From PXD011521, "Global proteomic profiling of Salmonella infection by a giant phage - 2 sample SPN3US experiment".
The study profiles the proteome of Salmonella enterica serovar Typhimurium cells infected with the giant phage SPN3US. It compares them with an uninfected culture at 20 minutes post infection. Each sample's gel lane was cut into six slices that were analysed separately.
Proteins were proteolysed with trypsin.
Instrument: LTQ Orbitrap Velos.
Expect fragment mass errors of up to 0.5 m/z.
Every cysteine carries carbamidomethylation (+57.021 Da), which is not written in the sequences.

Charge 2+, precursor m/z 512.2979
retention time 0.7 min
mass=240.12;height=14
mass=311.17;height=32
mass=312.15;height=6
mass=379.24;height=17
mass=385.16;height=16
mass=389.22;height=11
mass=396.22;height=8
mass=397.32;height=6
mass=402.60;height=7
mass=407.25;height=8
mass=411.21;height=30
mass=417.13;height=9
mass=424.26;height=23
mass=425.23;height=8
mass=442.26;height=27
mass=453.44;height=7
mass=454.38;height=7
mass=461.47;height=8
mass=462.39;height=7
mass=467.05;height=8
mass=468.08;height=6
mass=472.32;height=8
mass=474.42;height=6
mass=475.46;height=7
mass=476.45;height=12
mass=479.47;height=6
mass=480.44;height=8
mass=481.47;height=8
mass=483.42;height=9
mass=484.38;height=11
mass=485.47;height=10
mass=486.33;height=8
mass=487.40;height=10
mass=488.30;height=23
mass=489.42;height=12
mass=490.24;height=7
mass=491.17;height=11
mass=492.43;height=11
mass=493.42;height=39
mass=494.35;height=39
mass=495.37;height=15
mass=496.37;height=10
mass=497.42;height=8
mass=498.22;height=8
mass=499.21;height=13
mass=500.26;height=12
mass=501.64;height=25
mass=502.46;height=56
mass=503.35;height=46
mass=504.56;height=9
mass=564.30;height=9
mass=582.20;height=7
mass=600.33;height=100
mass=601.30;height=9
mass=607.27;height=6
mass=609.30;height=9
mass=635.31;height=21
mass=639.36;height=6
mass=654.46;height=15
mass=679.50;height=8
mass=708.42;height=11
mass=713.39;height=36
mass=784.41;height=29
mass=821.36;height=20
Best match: (+26.02)-VNAISAGPIR
Reliability: 80%
Alternatives: -
Neutral mass: 1022.581 Da
Fragment assignments:
mass=240.12;height=14 "b2"
mass=311.17;height=32 "b3"
mass=312.15;height=6 "unknown"
mass=379.24;height=17 "unknown"
mass=385.16;height=16 "y3"
mass=389.22;height=11 "unknown"
mass=396.22;height=8 "a4"
mass=397.32;height=6 "unknown"
mass=402.60;height=7 "unknown"
mass=407.25;height=8 "b4-NH3"
mass=411.21;height=30 "unknown"
mass=417.13;height=9 "unknown"
mass=424.26;height=23 "b4"
mass=425.23;height=8 "unknown"
mass=442.26;height=27 "y4"
mass=453.44;height=7 "unknown"
mass=454.38;height=7 "unknown"
mass=461.47;height=8 "unknown"
mass=462.39;height=7 "unknown"
mass=467.05;height=8 "unknown"
mass=468.08;height=6 "unknown"
mass=472.32;height=8 "unknown"
mass=474.42;height=6 "unknown"
mass=475.46;height=7 "unknown"
mass=476.45;height=12 "unknown"
mass=479.47;height=6 "unknown"
mass=480.44;height=8 "unknown"
mass=481.47;height=8 "unknown"
mass=483.42;height=9 "unknown"
mass=484.38;height=11 "unknown"
mass=485.47;height=10 "unknown"
mass=486.33;height=8 "unknown"
mass=487.40;height=10 "unknown"
mass=488.30;height=23 "unknown"
mass=489.42;height=12 "unknown"
mass=490.24;height=7 "unknown"
mass=491.17;height=11 "unknown"
mass=492.43;height=11 "unknown"
mass=493.42;height=39 "unknown"
mass=494.35;height=39 "unknown"
mass=495.37;height=15 "unknown"
mass=496.37;height=10 "unknown"
mass=497.42;height=8 "unknown"
mass=498.22;height=8 "unknown"
mass=499.21;height=13 "unknown"
mass=500.26;height=12 "unknown"
mass=501.64;height=25 "unknown"
mass=502.46;height=56 "unknown"
mass=503.35;height=46 "unknown"
mass=504.56;height=9 "unknown"
mass=564.30;height=9 "b6-H2O"
mass=582.20;height=7 "unknown"
mass=600.33;height=100 "y6"
mass=601.30;height=9 "y6 isotope"
mass=607.27;height=6 "unknown"
mass=609.30;height=9 "unknown"
mass=635.31;height=21 "unknown"
mass=639.36;height=6 "b7"
mass=654.46;height=15 "unknown"
mass=679.50;height=8 "unknown"
mass=708.42;height=11 "a8"
mass=713.39;height=36 "y7"
mass=784.41;height=29 "y8"
mass=821.36;height=20 "unknown"